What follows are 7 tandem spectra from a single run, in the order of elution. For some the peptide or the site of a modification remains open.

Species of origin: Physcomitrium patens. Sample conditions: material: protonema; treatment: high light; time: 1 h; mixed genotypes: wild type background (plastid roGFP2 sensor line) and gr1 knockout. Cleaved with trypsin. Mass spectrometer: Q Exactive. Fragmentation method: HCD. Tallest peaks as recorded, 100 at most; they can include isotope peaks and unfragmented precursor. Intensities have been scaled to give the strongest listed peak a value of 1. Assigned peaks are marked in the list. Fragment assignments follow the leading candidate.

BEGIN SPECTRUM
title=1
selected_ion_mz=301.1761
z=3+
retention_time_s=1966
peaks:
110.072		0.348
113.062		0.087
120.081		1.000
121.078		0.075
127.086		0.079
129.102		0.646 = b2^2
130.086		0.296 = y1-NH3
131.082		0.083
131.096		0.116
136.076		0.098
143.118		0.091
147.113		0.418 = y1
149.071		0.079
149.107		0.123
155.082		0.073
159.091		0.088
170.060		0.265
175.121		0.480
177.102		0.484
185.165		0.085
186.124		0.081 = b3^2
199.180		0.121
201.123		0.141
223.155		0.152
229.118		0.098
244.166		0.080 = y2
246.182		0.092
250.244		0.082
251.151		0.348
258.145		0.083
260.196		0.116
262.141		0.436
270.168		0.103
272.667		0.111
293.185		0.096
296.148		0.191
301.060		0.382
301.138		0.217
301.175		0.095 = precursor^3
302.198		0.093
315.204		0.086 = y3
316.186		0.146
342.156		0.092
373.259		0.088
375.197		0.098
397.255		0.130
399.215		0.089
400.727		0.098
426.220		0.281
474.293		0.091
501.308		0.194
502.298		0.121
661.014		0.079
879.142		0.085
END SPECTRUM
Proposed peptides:
1. KKNSEAPK - low
2. KVDGAGGAVK - very low
Different peptides fit this precursor.

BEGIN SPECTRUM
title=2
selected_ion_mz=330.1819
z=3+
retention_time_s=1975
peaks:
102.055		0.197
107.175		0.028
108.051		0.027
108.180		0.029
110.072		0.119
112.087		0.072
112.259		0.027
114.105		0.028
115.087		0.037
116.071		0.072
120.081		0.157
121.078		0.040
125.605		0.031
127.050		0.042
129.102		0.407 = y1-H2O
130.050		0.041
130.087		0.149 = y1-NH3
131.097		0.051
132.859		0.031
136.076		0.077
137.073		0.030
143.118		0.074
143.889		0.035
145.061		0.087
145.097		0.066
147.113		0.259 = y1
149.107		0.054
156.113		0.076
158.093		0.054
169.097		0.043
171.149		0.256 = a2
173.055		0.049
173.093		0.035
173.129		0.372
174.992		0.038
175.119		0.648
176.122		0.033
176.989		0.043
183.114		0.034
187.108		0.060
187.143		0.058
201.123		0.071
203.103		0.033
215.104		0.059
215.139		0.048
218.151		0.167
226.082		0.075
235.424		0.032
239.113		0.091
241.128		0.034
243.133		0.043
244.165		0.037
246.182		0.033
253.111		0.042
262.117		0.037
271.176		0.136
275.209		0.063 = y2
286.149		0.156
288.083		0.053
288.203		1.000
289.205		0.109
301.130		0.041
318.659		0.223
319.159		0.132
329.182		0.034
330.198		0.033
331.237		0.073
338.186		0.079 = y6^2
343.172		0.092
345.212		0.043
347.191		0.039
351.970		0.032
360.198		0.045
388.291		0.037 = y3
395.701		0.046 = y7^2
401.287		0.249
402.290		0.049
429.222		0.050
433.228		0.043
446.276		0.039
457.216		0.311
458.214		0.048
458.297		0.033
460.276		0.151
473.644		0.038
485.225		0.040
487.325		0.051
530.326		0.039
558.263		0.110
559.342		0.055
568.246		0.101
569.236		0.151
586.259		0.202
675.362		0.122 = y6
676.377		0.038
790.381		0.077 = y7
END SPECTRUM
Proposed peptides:
1. VVDGDDLKK - medium

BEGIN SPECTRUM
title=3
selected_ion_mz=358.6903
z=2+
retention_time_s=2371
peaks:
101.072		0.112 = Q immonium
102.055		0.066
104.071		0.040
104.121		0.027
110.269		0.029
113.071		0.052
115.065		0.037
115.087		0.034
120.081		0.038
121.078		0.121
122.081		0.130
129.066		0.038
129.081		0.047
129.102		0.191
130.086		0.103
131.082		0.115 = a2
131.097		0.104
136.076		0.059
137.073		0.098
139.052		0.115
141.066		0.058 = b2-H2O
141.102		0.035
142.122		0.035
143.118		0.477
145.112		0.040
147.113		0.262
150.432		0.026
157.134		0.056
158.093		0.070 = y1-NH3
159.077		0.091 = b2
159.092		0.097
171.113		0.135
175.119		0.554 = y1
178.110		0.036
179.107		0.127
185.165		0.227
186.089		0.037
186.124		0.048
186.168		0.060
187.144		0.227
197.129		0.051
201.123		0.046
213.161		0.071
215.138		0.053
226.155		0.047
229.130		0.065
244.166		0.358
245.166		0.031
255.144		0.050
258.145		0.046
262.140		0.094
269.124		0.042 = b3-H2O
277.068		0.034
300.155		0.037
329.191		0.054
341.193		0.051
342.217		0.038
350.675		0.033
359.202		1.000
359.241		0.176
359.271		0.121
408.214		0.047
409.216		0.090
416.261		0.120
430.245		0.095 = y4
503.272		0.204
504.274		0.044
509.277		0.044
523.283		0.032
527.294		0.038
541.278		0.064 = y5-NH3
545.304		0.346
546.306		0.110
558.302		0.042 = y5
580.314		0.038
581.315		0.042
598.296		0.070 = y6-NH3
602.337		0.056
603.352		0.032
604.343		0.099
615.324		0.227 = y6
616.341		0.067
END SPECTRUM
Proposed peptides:
1. TGQGPTR - medium

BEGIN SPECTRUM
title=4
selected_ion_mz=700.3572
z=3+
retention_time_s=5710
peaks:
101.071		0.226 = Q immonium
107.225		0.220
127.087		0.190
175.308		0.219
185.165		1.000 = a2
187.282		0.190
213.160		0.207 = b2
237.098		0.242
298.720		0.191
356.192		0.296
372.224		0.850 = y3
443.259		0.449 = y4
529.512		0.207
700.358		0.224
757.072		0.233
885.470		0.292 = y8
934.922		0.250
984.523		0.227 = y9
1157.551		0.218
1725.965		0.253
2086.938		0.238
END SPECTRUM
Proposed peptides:
1. VIEEEKEEEVDVEVAPQK - fairly high
Modifications: none | Precursor error: +8.6 ppm | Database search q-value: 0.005 | Organism: Physcomitrium patens | Residues whose order the peaks leave open: V1-I2, E3-E9, D11-V14, P16-K18

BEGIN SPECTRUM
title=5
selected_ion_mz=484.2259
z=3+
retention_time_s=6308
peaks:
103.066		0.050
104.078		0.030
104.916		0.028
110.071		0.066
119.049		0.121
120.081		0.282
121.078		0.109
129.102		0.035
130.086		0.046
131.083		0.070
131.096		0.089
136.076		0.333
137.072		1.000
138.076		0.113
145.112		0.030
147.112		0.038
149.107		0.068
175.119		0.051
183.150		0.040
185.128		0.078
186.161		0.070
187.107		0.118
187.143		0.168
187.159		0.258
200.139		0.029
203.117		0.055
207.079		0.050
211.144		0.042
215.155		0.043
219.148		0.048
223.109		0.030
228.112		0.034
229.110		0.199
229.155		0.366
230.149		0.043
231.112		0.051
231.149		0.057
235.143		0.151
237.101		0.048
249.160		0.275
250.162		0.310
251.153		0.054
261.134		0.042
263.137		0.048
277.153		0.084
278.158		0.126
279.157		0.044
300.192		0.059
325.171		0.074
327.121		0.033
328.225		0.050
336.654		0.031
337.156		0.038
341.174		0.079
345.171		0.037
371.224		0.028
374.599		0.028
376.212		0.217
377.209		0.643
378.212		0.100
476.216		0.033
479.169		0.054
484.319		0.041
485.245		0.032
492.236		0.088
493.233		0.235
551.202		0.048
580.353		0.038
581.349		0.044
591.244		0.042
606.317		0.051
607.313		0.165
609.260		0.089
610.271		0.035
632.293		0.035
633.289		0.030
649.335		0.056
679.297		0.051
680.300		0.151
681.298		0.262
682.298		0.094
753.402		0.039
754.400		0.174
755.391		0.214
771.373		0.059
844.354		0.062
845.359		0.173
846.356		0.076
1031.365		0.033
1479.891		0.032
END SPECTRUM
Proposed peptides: none found

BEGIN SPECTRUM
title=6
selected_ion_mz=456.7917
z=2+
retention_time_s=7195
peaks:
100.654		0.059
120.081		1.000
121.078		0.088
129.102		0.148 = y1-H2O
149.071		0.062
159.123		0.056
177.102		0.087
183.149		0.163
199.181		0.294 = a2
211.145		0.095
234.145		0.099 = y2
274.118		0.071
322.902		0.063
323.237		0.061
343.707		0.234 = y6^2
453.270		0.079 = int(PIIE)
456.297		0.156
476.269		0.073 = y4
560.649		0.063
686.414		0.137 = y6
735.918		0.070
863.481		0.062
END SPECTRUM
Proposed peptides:
1. LLPIIESK - medium

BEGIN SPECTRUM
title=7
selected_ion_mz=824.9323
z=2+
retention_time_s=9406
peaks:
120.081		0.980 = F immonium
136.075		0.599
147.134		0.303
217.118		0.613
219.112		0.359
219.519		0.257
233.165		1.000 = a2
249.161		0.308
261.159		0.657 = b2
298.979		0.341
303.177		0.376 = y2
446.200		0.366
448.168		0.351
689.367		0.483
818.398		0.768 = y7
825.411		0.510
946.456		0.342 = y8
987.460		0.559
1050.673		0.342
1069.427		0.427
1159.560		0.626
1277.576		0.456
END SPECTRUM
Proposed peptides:
1. LFLDTLQETVGEQR - fairly high
Modifications: none | Precursor error: +2.0 ppm | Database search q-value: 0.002 | Organism: Physcomitrium patens | Residues whose order the peaks leave open: L1-F2, L3-L6, E8-E12, Q13-R14